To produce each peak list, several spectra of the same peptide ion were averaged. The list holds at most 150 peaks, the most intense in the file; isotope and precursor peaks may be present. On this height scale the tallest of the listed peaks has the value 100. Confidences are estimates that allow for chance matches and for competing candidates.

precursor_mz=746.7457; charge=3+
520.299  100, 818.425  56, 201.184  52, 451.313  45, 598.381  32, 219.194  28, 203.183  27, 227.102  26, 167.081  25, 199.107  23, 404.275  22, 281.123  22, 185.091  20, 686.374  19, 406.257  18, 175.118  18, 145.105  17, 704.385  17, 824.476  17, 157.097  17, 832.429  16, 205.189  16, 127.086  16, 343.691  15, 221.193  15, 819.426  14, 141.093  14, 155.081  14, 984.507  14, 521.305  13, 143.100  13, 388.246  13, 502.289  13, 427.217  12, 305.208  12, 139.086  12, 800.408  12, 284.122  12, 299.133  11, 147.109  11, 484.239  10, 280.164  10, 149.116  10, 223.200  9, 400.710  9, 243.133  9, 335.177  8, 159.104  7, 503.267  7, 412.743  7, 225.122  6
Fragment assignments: 451.31 y1+ +K[iTRAQ8plex], 598.38 y2+ +F, 824.48 y4+ +PE, 412.74 y4++, 406.26 b1+ +[iTRAQ8plex]-T, 520.30 b2+ +N, 704.39 b4+ +PS, 818.43 b5+ +N, 502.29 b2-H2O+, 686.37 b4-H2O+, 800.41 b5-H2O+, 984.51 b7-H2O+, 281.12 int. NPS-H2O, 284.12 int. GPE, 299.13 int. NPS, 427.22 int. PSIE, 305.21 whole tag, 521.31 b2+ isotope, 819.43 b5+ isotope
Match: [iTRAQ8plex]-TNPSNPSIELGPEFK[iTRAQ8plex]
Confidence in the match: 0.99
PTMs: an iTRAQ 8-plex tag on the N-terminus and an iTRAQ 8-plex tag on K15
Formula: C86[13C]14H160N24[15N]2O31
Theoretical neutral mass: 2237.2153 Da
Share of listed intensity explained: 46%
Bond coverage: 7 of 14
Protein: UTP--glucose-1-phosphate uridylyltransferase 2 (UGP2, Q9M9P3)
Position in protein: 387-401
Residues whose order the peaks leave open: P3-S4, P6-G11, P12-E13

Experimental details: The sample analysed here came from Arabidopsis thaliana. Fragmentation used: HCD.